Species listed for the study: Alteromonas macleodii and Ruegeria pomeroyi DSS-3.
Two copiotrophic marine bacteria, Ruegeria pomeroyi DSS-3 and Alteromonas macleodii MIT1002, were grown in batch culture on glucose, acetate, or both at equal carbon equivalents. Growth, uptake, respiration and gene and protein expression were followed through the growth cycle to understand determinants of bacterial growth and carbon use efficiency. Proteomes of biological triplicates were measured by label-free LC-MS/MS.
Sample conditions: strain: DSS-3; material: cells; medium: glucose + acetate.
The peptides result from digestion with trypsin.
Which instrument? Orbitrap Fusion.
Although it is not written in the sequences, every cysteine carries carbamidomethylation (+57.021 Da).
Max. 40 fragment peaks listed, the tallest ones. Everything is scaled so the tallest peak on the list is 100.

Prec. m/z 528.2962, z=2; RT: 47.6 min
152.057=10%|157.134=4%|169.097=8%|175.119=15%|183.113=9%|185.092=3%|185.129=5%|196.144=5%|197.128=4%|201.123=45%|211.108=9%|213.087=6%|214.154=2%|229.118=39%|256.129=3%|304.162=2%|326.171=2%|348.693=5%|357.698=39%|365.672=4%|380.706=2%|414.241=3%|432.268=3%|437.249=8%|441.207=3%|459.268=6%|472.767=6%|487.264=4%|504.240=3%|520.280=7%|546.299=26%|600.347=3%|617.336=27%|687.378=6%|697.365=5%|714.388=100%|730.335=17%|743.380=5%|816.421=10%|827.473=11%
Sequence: EVLPASGQVR
Reliability: very high, 99%
Modifications: none
Elemental formula: C45H78N14O15
Error: +0.7 ppm
Organism: Ruegeria pomeroyi
Interpreted peaks:
* 169.097 = internal PA
* 175.119 = y1
* 201.123 = a2
* 211.108 = b2-H2O
* 229.118 = b2
* 256.129 = internal PAS
* 348.693 = y7-H2O 2+
* 357.698 = y7 2+
* 414.241 = y8 2+
* 441.207 = internal PASGQ
* 459.268 = y4
* 546.299 = y5
* 617.336 = y6
* 697.365 = y7-NH3
* 714.388 = y7
* 827.473 = y8
Another precursor seems to contribute: QLESLQSPR, 2+, precursor 529.29. Ions: y4 487.264, y5 600.347, y6 687.378, y7 816.421